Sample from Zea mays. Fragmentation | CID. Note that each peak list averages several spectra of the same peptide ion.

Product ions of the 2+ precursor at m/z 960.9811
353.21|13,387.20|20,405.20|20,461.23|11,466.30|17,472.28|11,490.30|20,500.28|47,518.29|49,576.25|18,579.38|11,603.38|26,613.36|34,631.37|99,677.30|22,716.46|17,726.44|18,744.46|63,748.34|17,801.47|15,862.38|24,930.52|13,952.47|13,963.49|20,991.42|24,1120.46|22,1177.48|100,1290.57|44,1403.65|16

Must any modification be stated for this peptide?
Nope.

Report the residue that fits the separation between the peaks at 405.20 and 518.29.
For a gap of 113.09, the match is leucine or isoleucine (L/I), with residue mass 113.08.

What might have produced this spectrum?
GLFSLILGEENATDDAQK, probability 99%

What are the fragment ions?
b4-H2O 387.20, b4 405.20, y4 461.23, a5 490.30, b5-H2O 500.28, b5 518.29, y5 576.25, a6 603.38, b6-H2O 613.36, b6 631.37, y6 677.30, a7 716.46, b7-H2O 726.44, b7 744.46, y7 748.34, b8 801.47, y8 862.38, b9 930.52, y9 991.42, y10 1120.46, y11 1177.48, y12 1290.57, y13 1403.65

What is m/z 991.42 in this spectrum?
The signal at m/z 991.42 is annotated y9: the last 9 residues (ENATDDAQK), charge 1+.